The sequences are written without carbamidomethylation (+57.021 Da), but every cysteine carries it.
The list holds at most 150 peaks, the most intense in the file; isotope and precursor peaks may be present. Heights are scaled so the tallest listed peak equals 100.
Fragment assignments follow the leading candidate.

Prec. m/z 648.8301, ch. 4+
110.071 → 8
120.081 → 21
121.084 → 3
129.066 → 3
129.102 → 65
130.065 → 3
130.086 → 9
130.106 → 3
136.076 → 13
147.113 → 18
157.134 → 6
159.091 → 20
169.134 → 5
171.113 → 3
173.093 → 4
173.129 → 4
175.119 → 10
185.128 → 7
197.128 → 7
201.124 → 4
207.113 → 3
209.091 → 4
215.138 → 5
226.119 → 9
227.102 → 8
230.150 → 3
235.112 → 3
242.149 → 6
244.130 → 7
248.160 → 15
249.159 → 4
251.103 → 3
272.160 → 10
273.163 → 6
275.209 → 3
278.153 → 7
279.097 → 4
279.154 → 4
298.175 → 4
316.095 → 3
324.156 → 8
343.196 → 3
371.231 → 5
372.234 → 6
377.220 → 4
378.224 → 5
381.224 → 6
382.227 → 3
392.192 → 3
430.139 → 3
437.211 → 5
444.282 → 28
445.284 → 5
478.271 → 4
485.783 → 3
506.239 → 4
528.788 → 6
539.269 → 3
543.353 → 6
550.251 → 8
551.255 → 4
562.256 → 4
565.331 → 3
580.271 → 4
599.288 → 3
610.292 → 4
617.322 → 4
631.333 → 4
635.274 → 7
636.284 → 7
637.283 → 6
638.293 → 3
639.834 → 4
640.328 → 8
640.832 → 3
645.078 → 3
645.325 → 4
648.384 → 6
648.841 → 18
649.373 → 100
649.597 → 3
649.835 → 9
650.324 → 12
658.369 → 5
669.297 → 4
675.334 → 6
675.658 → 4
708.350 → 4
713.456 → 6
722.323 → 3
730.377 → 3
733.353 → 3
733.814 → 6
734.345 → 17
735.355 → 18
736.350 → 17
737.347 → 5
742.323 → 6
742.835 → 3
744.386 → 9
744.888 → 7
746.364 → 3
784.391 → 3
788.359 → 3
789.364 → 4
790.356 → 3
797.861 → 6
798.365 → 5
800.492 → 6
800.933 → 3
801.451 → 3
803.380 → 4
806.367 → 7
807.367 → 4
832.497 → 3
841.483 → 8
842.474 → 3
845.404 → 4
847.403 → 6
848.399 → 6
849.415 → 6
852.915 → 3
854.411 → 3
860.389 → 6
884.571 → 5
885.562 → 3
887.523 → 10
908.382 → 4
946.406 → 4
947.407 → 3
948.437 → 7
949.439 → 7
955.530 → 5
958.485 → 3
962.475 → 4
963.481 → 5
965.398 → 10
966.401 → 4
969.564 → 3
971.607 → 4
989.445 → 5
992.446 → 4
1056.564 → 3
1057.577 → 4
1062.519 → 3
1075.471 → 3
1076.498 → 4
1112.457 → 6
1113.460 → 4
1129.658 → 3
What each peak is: y1 (147.113), y2 (275.209), y8 (884.571), y9 (971.607), y11 (1129.658), y11++ (565.331), y11+++ (377.220), y13++ (658.369), y15++ (744.386), y16++ (800.933), y18++ (958.485), b5 (580.271), b7 (806.367), b8 (992.446), y1-H2O (129.102), y1-NH3 (130.086), y20-H2O++ (1062.519), b5-H2O (562.256), b7-H2O (788.359), imm. W (159.091), y1-H2O 13C (130.106), y15++ 13C (744.888), b7 13C (807.367)
Shortlist:
1. QQPPEPEWIGDGEGTSPADKVVKK	probable, 90%
Chemical formula: C114H178N30O39 | Calculated monoisotopic mass: 2591.2867 Da | Backbone bonds with an ion: 11 of 23 | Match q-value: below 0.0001 | From protein: ATP-binding cassette sub-family F member 1 (Abcf1, Q6P542) | Protein positions: 7-30

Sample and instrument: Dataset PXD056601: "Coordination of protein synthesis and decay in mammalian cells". Sample source (organism): Mus musculus. Enzyme: trypsin. Setup: Orbitrap Exploris 480, HCD.